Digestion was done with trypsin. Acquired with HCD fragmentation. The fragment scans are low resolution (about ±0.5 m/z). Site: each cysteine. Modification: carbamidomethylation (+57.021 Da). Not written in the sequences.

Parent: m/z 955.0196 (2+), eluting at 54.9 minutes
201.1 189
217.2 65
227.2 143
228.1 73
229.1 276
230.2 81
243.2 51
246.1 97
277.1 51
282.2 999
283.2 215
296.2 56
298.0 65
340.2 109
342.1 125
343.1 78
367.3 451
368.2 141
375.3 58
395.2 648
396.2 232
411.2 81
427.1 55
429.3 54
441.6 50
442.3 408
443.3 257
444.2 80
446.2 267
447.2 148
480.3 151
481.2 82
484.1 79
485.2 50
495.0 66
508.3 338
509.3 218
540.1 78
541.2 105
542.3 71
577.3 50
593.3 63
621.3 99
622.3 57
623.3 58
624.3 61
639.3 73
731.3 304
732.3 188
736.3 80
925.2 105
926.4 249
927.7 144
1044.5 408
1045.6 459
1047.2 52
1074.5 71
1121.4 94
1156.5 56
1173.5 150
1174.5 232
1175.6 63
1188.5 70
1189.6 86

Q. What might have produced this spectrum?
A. PALILLDEPTDGIDAVTR (very high)

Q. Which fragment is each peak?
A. y(3) +VTR = 375.3 | y(4) +A = 446.2 | y(7) +GID = 731.3 | y(10) +PTD = 1044.5 | y(11) +E = 1173.5 | b(3) +PAL = 282.2 | b(4) +I = 395.2 | b(5) +L = 508.3 | b(6) +L = 621.3 | b(7) +D = 736.3 | y(4)-NH3 = 429.3 | y(11)-NH3 = 1156.5 | b(10)-H2O = 1045.6 | a(4) = 367.3 | a(5) = 480.3 | a(6) = 593.3 | b(4) isotope = 396.2 | y(7) isotope = 732.3